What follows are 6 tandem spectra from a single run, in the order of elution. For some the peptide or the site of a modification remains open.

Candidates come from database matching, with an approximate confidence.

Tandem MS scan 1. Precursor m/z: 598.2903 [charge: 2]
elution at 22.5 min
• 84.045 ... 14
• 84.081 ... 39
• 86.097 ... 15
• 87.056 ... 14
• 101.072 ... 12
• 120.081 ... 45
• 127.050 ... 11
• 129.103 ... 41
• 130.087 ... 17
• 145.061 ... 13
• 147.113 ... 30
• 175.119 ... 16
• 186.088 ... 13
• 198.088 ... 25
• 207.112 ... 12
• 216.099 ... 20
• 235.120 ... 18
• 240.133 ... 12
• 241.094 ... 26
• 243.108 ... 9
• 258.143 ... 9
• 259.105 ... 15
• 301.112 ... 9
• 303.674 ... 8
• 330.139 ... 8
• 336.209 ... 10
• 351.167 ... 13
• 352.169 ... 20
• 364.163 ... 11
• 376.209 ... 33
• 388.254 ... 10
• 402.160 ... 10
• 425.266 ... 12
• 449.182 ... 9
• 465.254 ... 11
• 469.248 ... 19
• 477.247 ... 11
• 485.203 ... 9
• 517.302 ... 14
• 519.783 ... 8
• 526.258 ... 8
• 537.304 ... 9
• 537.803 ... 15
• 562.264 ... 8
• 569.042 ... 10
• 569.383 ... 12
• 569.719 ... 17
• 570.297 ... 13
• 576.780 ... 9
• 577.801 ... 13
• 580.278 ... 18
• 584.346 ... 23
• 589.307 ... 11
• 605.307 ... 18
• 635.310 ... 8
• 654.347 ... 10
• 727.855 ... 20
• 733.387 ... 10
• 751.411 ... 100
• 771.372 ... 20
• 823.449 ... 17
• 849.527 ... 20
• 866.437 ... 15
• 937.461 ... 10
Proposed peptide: [Carbamyl]-TNADPHELQK
Probability: 90%
Other candidates: nothing close
Chemical formula: C49H78N16O19 | Mass error: +2.6 ppm | Precursor neutral mass: 1194.566 Da
Assigned peaks:
• 84.045 ... 14 (E-H2O immonium)
• 84.081 ... 39 (K-NH3 immonium)
• 86.097 ... 15 (L/I immonium)
• 87.056 ... 14 (N immonium)
• 101.072 ... 12 (Q immonium)
• 120.081 ... 45 (?)
• 127.050 ... 11 (?)
• 129.103 ... 41 (y1-H2O)
• 130.087 ... 17 (y1-NH3)
• 145.061 ... 13 (b1)
• 147.113 ... 30 (y1)
• 175.119 ... 16 (?)
• 186.088 ... 13 (?)
• 198.088 ... 25 (?)
• 207.112 ... 12 (?)
• 216.099 ... 20 (?)
• 235.120 ... 18 (?)
• 240.133 ... 12 (?)
• 241.094 ... 26 (b2-H2O)
• 243.108 ... 9 (?)
• 258.143 ... 9 (y2-NH3)
• 259.105 ... 15 (b2)
• 301.112 ... 9 (int(NAD))
• 303.674 ... 8 (?)
• 330.139 ... 8 (b3)
• 336.209 ... 10 (?)
• 351.167 ... 13 (?)
• 352.169 ... 20 (?)
• 364.163 ... 11 (int(PHE))
• 376.209 ... 33 (y6^2+)
• 388.254 ... 10 (y3)
• 402.160 ... 10 (?)
• 425.266 ... 12 (?)
• 449.182 ... 9 (?)
• 465.254 ... 11 (?)
• 469.248 ... 19 (y8^2+)
• 477.247 ... 11 (int(PHEL))
• 485.203 ... 9 (?)
• 517.302 ... 14 (y4)
• 519.783 ... 8 (?)
• 526.258 ... 8 (y9^2+)
• 537.304 ... 9 (?)
• 537.803 ... 15 (?)
• 562.264 ... 8 (?)
• 569.042 ... 10 (?)
• 569.383 ... 12 (?)
• 569.719 ... 17 (?)
• 570.297 ... 13 (?)
• 576.780 ... 9 (?)
• 577.801 ... 13 (?)
• 580.278 ... 18 (?)
• 584.346 ... 23 (?)
• 589.307 ... 11 (?)
• 605.307 ... 18 (int(PHELQ))
• 635.310 ... 8 (?)
• 654.347 ... 10 (y5)
• 727.855 ... 20 (?)
• 733.387 ... 10 (y6-H2O)
• 751.411 ... 100 (y6)
• 771.372 ... 20 (?)
• 823.449 ... 17 (?)
• 849.527 ... 20 (?)
• 866.437 ... 15 (y7)
• 937.461 ... 10 (y8)

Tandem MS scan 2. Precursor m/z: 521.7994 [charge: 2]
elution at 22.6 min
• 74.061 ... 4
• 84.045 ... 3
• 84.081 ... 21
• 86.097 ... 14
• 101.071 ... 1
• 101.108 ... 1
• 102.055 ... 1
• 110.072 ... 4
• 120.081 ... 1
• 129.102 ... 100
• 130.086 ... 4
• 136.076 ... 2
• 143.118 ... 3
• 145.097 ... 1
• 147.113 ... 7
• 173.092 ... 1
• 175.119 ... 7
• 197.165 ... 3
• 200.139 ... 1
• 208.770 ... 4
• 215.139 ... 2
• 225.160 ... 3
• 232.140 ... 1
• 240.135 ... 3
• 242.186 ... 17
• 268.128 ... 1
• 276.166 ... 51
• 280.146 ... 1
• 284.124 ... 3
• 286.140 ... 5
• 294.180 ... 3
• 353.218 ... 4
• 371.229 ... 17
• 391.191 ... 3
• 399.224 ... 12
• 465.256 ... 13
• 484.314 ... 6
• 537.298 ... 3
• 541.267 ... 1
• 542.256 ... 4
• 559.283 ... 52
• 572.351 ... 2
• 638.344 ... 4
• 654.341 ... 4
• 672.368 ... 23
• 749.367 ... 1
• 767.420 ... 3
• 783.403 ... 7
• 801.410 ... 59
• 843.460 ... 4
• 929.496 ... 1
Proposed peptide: unknown
Precursor neutral mass: 1041.584 Da

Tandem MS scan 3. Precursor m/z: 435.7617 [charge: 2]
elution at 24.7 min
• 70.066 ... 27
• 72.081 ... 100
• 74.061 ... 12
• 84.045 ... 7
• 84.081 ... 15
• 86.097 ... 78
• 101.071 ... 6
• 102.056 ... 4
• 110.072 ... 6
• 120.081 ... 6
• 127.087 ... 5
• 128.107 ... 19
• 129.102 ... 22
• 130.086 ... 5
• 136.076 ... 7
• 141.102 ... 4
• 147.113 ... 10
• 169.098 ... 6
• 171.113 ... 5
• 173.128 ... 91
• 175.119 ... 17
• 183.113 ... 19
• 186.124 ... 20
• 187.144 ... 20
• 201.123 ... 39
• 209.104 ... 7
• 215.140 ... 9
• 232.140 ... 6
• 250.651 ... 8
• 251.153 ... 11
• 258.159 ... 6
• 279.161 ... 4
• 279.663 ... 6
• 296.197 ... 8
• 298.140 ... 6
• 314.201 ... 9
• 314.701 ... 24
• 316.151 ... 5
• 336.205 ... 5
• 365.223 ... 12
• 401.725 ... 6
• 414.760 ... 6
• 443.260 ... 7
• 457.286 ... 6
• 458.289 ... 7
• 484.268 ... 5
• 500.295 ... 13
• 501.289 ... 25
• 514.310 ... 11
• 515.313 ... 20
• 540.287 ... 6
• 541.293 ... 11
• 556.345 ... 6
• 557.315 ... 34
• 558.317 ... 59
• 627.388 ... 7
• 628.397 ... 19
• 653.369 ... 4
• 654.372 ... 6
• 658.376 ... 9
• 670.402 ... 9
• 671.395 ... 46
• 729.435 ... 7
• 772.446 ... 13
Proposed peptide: VTLGPK[Carbamyl]GR
Probability: 90%
Other candidates: nothing close
Chemical formula: C37H67N13O11 | Mass error: +0.6 ppm | Precursor neutral mass: 869.509 Da
Assigned peaks:
• 70.066 ... 27 (P immonium)
• 72.081 ... 100 (V immonium)
• 74.061 ... 12 (T immonium)
• 84.045 ... 7 (?)
• 84.081 ... 15 (?)
• 86.097 ... 78 (L/I immonium)
• 101.071 ... 6 (?)
• 102.056 ... 4 (?)
• 110.072 ... 6 (?)
• 120.081 ... 6 (?)
• 127.087 ... 5 (?)
• 128.107 ... 19 (?)
• 129.102 ... 22 (?)
• 130.086 ... 5 (?)
• 136.076 ... 7 (?)
• 141.102 ... 4 (?)
• 147.113 ... 10 (?)
• 169.098 ... 6 (?)
• 171.113 ... 5 (int(LG))
• 173.128 ... 91 (a2)
• 175.119 ... 17 (y1)
• 183.113 ... 19 (b2-H2O)
• 186.124 ... 20 (?)
• 187.144 ... 20 (int(TL-CO))
• 201.123 ... 39 (b2)
• 209.104 ... 7 (?)
• 215.140 ... 9 (int(TL))
• 232.140 ... 6 (y2)
• 250.651 ... 8 (y4^2+)
• 251.153 ... 11 (?)
• 258.159 ... 6 (?)
• 279.161 ... 4 (y5^2+)
• 279.663 ... 6 (?)
• 296.197 ... 8 (b3-H2O)
• 298.140 ... 6 (?)
• 314.201 ... 9 (?)
• 314.701 ... 24 (?)
• 316.151 ... 5 (?)
• 336.205 ... 5 (?)
• 365.223 ... 12 (?)
• 401.725 ... 6 (?)
• 414.760 ... 6 (?)
• 443.260 ... 7 (?)
• 457.286 ... 6 (?)
• 458.289 ... 7 (?)
• 484.268 ... 5 (?)
• 500.295 ... 13 (y4)
• 501.289 ... 25 (?)
• 514.310 ... 11 (?)
• 515.313 ... 20 (?)
• 540.287 ... 6 (y5-NH3)
• 541.293 ... 11 (?)
• 556.345 ... 6 (?)
• 557.315 ... 34 (y5)
• 558.317 ... 59 (?)
• 627.388 ... 7 (?)
• 628.397 ... 19 (?)
• 653.369 ... 4 (y6-NH3)
• 654.372 ... 6 (?)
• 658.376 ... 9 (?)
• 670.402 ... 9 (y6)
• 671.395 ... 46 (?)
• 729.435 ... 7 (?)
• 772.446 ... 13 (?)

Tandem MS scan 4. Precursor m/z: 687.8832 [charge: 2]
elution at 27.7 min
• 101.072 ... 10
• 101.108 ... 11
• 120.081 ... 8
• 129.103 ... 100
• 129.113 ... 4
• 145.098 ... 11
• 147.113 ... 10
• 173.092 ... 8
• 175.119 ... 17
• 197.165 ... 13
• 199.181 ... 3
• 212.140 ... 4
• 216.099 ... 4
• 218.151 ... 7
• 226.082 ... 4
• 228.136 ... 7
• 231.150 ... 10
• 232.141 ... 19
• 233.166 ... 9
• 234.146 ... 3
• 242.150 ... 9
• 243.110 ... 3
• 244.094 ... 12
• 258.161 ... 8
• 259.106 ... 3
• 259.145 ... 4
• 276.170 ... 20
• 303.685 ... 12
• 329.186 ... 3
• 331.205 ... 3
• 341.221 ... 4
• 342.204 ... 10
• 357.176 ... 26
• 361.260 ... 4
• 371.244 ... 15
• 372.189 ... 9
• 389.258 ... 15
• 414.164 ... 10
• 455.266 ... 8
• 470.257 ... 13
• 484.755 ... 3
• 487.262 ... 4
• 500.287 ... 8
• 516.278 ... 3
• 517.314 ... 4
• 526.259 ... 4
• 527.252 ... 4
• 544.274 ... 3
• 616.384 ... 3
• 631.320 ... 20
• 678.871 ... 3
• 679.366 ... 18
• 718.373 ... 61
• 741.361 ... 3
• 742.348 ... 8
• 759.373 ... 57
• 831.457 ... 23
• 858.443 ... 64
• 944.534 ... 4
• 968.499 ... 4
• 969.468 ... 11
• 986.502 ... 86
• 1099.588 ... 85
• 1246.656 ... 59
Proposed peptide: KFIQVQD[Carbamidomethyl]QVGR
Probability: 70%
Other candidates: nothing close
Precursor neutral mass: 1373.752 Da
Assigned peaks:
• 101.072 ... 10 (Q immonium)
• 101.108 ... 11 (a1)
• 120.081 ... 8 (F immonium)
• 129.103 ... 100 (?)
• 129.113 ... 4 (R immonium)
• 145.098 ... 11 (?)
• 147.113 ... 10 (?)
• 173.092 ... 8 (?)
• 175.119 ... 17 (y1)
• 197.165 ... 13 (?)
• 199.181 ... 3 (?)
• 212.140 ... 4 (?)
• 216.099 ... 4 (?)
• 218.151 ... 7 (?)
• 226.082 ... 4 (?)
• 228.136 ... 7 (int(QV))
• 231.150 ... 10 (?)
• 232.141 ... 19 (y2)
• 233.166 ... 9 (?)
• 234.146 ... 3 (?)
• 242.150 ... 9 (int(IQ))
• 243.110 ... 3 (?)
• 244.094 ... 12 (?)
• 258.161 ... 8 (b2-H2O)
• 259.106 ... 3 (?)
• 259.145 ... 4 (b2-NH3)
• 276.170 ... 20 (b2)
• 303.685 ... 12 (?)
• 329.186 ... 3 (?)
• 331.205 ... 3 (?)
• 341.221 ... 4 (int(IQV))
• 342.204 ... 10 (?)
• 357.176 ... 26 (?)
• 361.260 ... 4 (a3)
• 371.244 ... 15 (b3-H2O)
• 372.189 ... 9 (?)
• 389.258 ... 15 (b3)
• 414.164 ... 10 (?)
• 455.266 ... 8 (?)
• 470.257 ... 13 (?)
• 484.755 ... 3 (y8-H2O^2+)
• 487.262 ... 4 (?)
• 500.287 ... 8 (b4-NH3)
• 516.278 ... 3 (?)
• 517.314 ... 4 (b4)
• 526.259 ... 4 (?)
• 527.252 ... 4 (?)
• 544.274 ... 3 (?)
• 616.384 ... 3 (b5)
• 631.320 ... 20 (y5)
• 678.871 ... 3 (parent-H2O^2+)
• 679.366 ... 18 (parent-NH3^2+)
• 718.373 ... 61 (?)
• 741.361 ... 3 (y6-H2O)
• 742.348 ... 8 (y6-NH3)
• 759.373 ... 57 (y6)
• 831.457 ... 23 (?)
• 858.443 ... 64 (y7)
• 944.534 ... 4 (?)
• 968.499 ... 4 (y8-H2O)
• 969.468 ... 11 (y8-NH3)
• 986.502 ... 86 (y8)
• 1099.588 ... 85 (y9)
• 1246.656 ... 59 (y10)

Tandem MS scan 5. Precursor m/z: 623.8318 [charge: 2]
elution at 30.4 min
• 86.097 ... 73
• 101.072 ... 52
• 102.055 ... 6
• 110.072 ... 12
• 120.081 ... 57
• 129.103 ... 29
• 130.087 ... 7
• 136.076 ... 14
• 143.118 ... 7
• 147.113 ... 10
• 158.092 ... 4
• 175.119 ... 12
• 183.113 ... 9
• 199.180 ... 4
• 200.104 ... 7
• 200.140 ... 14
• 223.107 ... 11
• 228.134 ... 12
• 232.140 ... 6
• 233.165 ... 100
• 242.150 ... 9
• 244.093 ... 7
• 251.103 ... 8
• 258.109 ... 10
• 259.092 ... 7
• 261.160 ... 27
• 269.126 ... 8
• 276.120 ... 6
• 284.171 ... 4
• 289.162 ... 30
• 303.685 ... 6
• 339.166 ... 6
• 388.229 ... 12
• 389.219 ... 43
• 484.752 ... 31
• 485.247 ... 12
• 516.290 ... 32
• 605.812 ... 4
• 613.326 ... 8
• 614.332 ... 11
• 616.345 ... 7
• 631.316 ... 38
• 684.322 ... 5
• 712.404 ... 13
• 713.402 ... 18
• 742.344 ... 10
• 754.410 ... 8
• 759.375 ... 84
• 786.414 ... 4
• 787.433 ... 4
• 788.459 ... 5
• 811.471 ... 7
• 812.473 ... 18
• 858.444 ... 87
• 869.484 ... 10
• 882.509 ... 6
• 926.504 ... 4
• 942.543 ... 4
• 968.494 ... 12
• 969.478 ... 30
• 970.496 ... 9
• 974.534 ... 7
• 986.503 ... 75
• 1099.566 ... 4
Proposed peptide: unidentified
Precursor neutral mass: 1245.649 Da

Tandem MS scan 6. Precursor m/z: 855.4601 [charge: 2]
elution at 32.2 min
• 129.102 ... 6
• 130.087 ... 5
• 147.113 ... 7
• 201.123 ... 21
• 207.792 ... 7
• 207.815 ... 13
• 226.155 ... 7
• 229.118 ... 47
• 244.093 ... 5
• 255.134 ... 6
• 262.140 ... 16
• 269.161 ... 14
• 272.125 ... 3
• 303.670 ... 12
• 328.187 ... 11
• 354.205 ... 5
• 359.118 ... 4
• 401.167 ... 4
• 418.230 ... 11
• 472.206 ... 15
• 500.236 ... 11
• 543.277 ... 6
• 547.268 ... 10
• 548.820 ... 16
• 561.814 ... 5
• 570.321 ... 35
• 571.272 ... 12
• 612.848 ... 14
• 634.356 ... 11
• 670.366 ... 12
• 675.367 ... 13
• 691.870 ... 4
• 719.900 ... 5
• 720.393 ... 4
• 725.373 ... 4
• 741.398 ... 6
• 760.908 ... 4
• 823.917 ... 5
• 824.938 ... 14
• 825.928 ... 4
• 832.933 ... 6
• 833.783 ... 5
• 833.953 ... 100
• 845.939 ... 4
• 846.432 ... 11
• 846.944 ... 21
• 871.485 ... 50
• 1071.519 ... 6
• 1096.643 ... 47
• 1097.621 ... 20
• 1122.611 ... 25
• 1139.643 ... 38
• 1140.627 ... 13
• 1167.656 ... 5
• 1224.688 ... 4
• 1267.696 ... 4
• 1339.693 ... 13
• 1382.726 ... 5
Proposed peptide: DLVDGAPK[Carbamyl]PVKEGVDK
Probability: 90%
Other candidates: nothing close
Chemical formula: C74H124N20O26 | Mass error: +3.6 ppm | Precursor neutral mass: 1708.906 Da
Assigned peaks:
• 129.102 ... 6 (y1-H2O)
• 130.087 ... 5 (y1-NH3)
• 147.113 ... 7 (y1)
• 201.123 ... 21 (a2)
• 207.792 ... 7 (?)
• 207.815 ... 13 (?)
• 226.155 ... 7 (?)
• 229.118 ... 47 (b2)
• 244.093 ... 5 (int(DGA))
• 255.134 ... 6 (?)
• 262.140 ... 16 (y2)
• 269.161 ... 14 (int(PK[Carbamyl]))
• 272.125 ... 3 (int(VDG))
• 303.670 ... 12 (?)
• 328.187 ... 11 (b3)
• 354.205 ... 5 (?)
• 359.118 ... 4 (?)
• 401.167 ... 4 (int(EGVD))
• 418.230 ... 11 (y4)
• 472.206 ... 15 (?)
• 500.236 ... 11 (b5)
• 543.277 ... 6 (a6)
• 547.268 ... 10 (y5)
• 548.820 ... 16 (?)
• 561.814 ... 5 (y10-NH3^2+)
• 570.321 ... 35 (y10^2+)
• 571.272 ... 12 (b6)
• 612.848 ... 14 (?)
• 634.356 ... 11 (y12^2+)
• 670.366 ... 12 (?)
• 675.367 ... 13 (y6)
• 691.870 ... 4 (y13^2+)
• 719.900 ... 5 (?)
• 720.393 ... 4 (?)
• 725.373 ... 4 (?)
• 741.398 ... 6 (y14^2+)
• 760.908 ... 4 (?)
• 823.917 ... 5 (?)
• 824.938 ... 14 (?)
• 825.928 ... 4 (?)
• 832.933 ... 6 (?)
• 833.783 ... 5 (?)
• 833.953 ... 100 (?)
• 845.939 ... 4 (?)
• 846.432 ... 11 (?)
• 846.944 ... 21 (parent-NH3^2+)
• 871.485 ... 50 (y8)
• 1071.519 ... 6 (?)
• 1096.643 ... 47 (?)
• 1097.621 ... 20 (?)
• 1122.611 ... 25 (y10-NH3)
• 1139.643 ... 38 (y10)
• 1140.627 ... 13 (?)
• 1167.656 ... 5 (?)
• 1224.688 ... 4 (?)
• 1267.696 ... 4 (y12)
• 1339.693 ... 13 (?)
• 1382.726 ... 5 (y13)

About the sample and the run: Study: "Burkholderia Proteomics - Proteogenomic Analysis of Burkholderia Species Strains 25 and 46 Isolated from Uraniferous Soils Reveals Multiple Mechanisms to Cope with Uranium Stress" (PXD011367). The sample under study is from Burkholderia sp. H5.7(2011). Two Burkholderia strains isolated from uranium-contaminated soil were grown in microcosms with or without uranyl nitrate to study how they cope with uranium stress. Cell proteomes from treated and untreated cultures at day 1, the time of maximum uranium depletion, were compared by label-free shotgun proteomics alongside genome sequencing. Sample conditions: strain: SRS-46; genome: SAMN08567954; material: cells; treatment: uranyl nitrate; dose: 1000 µM uranium; time: 1 day; medium: 4 M medium with 0.04% yeast extract. Protease: trypsin. Run on Q Exactive.